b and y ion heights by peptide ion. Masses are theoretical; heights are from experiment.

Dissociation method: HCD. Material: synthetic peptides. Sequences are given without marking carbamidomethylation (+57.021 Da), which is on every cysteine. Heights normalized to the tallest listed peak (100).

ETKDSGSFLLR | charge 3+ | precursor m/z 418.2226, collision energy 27
175.12	16	y1
201.15	6	y3++
274.68	9	y4++
288.20	65	y2
401.29	100	y3
511.79	4	y9++
548.36	45	y4
562.31	2	y10++
618.27	2	b6
635.39	11	y5
692.41	2	y6
705.30	5	b7
779.44	1	y7
852.37	2	b8
894.47	3	y8

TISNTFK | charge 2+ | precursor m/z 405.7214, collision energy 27
147.11	3	y1
215.14	12	b2
294.18	7	y2
395.23	5	y3
509.27	2	y4
596.30	100	y5
709.39	7	y6

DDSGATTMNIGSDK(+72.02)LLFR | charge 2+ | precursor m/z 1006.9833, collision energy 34
175.12	19	y1
231.06	6	b2
318.09	3	b3
322.19	14	y2
375.11	5	b4
435.27	13	y3
446.15	11	b5
547.20	4	b6
548.36	6	y4
648.25	4	b7
748.47	32	y5
779.29	2	b8
863.50	7	y6
950.53	12	y7
1006.41	3	b10
1007.55	100	y8
1120.64	30	y9
1234.68	41	y10
1365.72	25	y11
1466.77	25	y12
1567.81	14	y13

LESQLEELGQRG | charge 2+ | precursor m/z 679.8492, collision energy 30
232.14	9	y2
243.13	69	b2
330.17	9	b3
360.20	8	y3
417.22	61	y4
451.24	2	y8++
458.22	20	b4
515.27	2	y9++
530.30	38	y5
558.79	5	y10++
571.31	10	b5
642.33	5	b11++
659.35	56	y6
700.35	5	b6
788.39	100	y7
829.39	4	b7
901.47	73	y8
1029.53	16	y9
1116.56	75	y10
1245.61	8	y11

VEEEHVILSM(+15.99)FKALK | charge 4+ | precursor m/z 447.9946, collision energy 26
147.11	16	y1
229.12	23	b2
260.20	2	y2
312.63	5	b5++
331.23	7	y3
362.17	3	b6++
377.22	3	y6++
389.24	2	y10+++
420.74	16	y7++
434.92	13	y11+++
459.33	5	y4
477.28	20	y8++
477.94	8	y12+++
520.95	52	y13+++
533.82	23	y9++
563.97	100	y14+++
583.35	13	y10++
606.40	13	y5
624.26	16	b5
651.88	13	y11++
716.41	8	y12++
723.33	3	b6
753.43	7	y6
765.39	2	b13++
780.93	2	y13++
840.46	15	y7
953.55	8	y8
1066.63	2	y9

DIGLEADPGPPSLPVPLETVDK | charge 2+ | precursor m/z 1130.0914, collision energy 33
147.11	8	y1
229.12	42	b2
262.14	15	y2
286.14	65	b3
399.22	20	b4
462.26	17	y4
528.27	10	b5
696.39	28	y13++
714.33	8	b7
801.44	100	y7
997.56	64	y9
1294.73	13	y12
1391.78	32	y13
1448.80	9	y14
1545.85	56	y15

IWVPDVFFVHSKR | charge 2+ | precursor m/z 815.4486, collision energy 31
175.12	7	y1
300.17	76	b2
390.25	3	y3
399.24	8	b3
496.29	1	b4
510.29	5	y8++
527.30	7	y4
616.33	63	y10++
626.37	4	y5
665.87	16	y11++
758.91	2	y12++
773.44	8	y6
920.51	12	y7
1019.58	10	y8
1134.61	4	y9
1231.66	100	y10
1330.73	12	y11

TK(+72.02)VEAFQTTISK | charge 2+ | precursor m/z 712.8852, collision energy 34
147.11	5	y1
234.14	17	y2
302.17	100	b2
347.23	7	y3
401.24	27	b3
448.28	14	y4
530.28	4	b4
549.32	15	y5
601.32	3	b5
662.36	1	y11++
677.38	10	y6
748.39	2	b6
824.45	20	y7
895.49	23	y8
1024.53	52	y9
1123.60	65	y10